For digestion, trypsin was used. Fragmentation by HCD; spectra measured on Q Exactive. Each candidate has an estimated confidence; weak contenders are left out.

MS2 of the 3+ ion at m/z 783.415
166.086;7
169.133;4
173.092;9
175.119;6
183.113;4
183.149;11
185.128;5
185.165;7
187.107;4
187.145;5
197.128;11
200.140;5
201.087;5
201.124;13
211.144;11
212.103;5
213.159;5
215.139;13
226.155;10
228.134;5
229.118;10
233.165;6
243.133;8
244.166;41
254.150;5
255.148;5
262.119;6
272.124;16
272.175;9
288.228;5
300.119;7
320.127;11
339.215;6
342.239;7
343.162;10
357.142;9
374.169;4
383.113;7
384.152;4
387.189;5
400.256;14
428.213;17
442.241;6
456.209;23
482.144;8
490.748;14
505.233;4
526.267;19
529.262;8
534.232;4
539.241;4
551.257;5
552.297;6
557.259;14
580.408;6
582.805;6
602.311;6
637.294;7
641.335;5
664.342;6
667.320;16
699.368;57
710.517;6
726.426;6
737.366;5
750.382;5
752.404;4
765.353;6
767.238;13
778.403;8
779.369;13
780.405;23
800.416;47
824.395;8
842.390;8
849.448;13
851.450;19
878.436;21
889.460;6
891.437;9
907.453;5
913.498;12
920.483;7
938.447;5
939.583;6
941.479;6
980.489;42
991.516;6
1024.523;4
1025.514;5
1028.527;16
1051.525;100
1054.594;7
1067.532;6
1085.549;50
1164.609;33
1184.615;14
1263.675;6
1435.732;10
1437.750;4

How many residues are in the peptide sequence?
Residues: 23.

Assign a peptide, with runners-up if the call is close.
  MAIVHDIAEAIVGDITPSDGVPK (90%)

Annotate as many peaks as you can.
169.13: int(VP-CO), 173.09: int(AE-CO), 185.13: int(AI), 185.17: int(IV-CO), 187.15: int(IT-CO), 197.13: int(VP), 201.09: int(AE), 201.12: int(DI-CO), 213.16: int(IV), 215.14: int(IT), 226.16: y2-H2O, 229.12: int(DI), 244.17: y2, 254.15: int(GVP), 272.12: int(AEA), 300.12: int(PSD), 357.14: int(PSDG), 387.19: int(GDIT), 400.26: y4, 456.21: int(PSDGV), 490.75: b9 2+, 526.27: b10 2+, 552.30: b5, 582.81: b11 2+, 602.31: y6, 667.32: b6, 699.37: y7, 780.41: b7, 800.42: y8, 851.45: b8, 913.50: y9, 980.49: b9, 1028.53: y10, 1051.53: b10, 1067.53: y11-H2O, 1085.55: y11, 1164.61: b11, 1184.62: y12, 1263.68: b12, 1435.73: b14

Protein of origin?
5'-deoxynucleotidase (C24_LOCUS2574, A0A5S9VYD3, Arabidopsis thaliana), residues 132 to 154; the same sequence is also encoded elsewhere (other genes: 5).

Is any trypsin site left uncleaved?
It has none.

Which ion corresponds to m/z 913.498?
It is y9 at m/z 913.498: the last 9 residues (ITPSDGVPK), charge 1+.

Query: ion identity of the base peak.
Assignment for m/z 1051.525: b10, i.e. the first 10 residues (MAIVHDIAEA), charge 1+.